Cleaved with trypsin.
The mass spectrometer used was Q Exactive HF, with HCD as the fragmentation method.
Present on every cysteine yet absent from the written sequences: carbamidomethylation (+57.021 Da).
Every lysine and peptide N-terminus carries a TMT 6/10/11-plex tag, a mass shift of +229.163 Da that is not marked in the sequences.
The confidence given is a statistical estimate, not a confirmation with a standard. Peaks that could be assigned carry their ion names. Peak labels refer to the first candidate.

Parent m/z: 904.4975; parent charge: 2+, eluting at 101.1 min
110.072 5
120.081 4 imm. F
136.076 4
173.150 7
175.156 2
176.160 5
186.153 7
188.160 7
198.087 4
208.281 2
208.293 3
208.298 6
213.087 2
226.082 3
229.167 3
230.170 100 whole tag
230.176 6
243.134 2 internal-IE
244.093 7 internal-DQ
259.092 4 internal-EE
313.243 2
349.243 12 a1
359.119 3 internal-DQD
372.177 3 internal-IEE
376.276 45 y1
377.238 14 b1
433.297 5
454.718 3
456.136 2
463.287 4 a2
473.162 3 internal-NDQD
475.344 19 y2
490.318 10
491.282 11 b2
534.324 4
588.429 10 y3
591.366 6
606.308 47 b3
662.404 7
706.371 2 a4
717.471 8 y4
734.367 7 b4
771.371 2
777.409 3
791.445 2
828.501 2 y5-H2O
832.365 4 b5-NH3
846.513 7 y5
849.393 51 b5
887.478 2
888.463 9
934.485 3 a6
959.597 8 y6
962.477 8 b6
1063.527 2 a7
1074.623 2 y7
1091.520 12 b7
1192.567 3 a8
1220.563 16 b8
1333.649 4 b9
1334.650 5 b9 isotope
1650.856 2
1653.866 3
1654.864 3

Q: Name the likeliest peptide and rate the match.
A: FNDQDIEEIVK, 0.99